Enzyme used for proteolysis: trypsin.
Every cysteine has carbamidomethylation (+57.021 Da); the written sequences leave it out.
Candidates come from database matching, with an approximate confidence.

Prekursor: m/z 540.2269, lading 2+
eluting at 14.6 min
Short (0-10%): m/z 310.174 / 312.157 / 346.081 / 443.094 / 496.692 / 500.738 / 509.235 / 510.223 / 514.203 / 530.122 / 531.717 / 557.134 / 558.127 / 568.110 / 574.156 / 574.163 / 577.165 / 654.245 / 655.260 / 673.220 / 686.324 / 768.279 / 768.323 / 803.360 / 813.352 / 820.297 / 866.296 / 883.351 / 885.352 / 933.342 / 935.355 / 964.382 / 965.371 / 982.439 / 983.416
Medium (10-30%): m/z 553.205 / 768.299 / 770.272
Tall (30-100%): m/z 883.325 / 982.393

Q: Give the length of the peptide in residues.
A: Residue count: 8.

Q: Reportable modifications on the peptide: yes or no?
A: Yes, report phosphorylation on Y6.

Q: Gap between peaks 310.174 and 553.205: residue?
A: Difference 243.031, in line with tyrosine (Y) with phosphorylation (residue mass 243.030).

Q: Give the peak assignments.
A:
310.174	y2
312.157	b3
509.235	b5-H2O
510.223	b5-NH3
531.717	parent-NH3++
553.205	y3
574.156	int(DNTY[Phospho])
654.245	y4
768.299	y5
770.272	b6
866.296	y6-NH3
883.325	y6
933.342	b7
964.382	y7-H2O
965.371	y7-NH3
982.393	y7

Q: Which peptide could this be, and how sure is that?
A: PVDNTY[Phospho]YK
Certainty: 90%
Alternatives: PVDNTYY[Phospho]K, probability 5%